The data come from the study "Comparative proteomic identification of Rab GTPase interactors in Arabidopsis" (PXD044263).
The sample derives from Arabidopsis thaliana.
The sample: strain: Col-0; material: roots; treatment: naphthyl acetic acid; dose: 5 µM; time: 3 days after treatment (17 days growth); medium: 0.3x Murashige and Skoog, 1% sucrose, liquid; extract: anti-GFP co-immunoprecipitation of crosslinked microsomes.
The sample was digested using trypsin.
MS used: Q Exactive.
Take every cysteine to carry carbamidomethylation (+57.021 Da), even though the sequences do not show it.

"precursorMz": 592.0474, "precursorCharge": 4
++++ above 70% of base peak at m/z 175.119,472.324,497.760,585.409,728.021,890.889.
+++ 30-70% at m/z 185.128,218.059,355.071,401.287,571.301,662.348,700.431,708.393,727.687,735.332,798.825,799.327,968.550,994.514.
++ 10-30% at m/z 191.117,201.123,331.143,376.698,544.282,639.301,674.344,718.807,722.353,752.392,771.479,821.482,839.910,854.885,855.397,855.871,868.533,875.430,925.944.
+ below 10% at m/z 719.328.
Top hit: not identified
Measured neutral mass: 2364.160 Da